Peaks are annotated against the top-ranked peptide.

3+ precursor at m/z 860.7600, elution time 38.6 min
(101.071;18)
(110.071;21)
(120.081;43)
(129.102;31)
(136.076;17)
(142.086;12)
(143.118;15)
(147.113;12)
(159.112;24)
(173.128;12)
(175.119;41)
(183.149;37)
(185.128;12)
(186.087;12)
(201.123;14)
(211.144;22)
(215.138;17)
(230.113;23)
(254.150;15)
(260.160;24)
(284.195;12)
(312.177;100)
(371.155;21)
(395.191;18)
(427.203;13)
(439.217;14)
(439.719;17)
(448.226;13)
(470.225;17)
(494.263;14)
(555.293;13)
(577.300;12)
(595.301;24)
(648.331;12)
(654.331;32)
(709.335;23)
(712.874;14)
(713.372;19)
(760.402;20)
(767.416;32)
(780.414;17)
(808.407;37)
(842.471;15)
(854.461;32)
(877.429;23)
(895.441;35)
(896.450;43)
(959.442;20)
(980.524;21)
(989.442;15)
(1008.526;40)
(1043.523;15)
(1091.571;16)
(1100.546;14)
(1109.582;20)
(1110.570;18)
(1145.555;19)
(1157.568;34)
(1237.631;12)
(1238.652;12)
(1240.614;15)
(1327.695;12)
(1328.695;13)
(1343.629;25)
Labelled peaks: {"y(1)": 175.119, "y(2)": 312.177, "y(3)": 427.203, "y(5)": 654.331, "y(6)": 767.416, "y(7)": 896.450, "y(8)": 1043.523, "y(9)": 1100.546, "y(10)": 1157.568, "y(12)": 1343.629, "b(4)": 595.301, "b(5)": 709.335, "b(6)": 808.407, "b(7)": 895.441, "b(7)^2+": 448.226, "b(8)": 1008.526, "b(9)": 1109.582, "b(9)^2+": 555.293, "b(10)": 1237.631, "b(7)-H2O": 877.429, "b(7)-H2O^2+": 439.217, "b(9)-H2O": 1091.571, "a(6)": 780.414, "a(8)": 980.524, "internal SI-CO": 173.128, "internal QG": 186.087, "internal SI": 201.123, "internal IT": 215.138, "internal TQ": 230.113, "Imm-Q": 101.071, "Imm-H": 110.071, "Imm-F": 120.081, "Imm-Y": 136.076}
Best candidate: RFYQNVSITQGEGGFEINLDHR
Certainty: 0.99
Other candidates: none
PTMs: none | Error: +2.5 ppm | Intensity explained: 60% | Bond coverage: 16 of 21 | Measured neutral mass: 2579.258 Da

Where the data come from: The specimen is from Homo sapiens. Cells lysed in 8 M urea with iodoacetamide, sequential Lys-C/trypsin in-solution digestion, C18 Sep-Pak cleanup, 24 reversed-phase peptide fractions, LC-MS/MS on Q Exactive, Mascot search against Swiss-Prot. Conditions of this sample: run type: fraction series; strain: MHCC97H; material: cells; health: hepatocellular carcinoma; method: Q Exactive, data-dependent LC-MS/MS. The spectra were recorded with HCD fragmentation.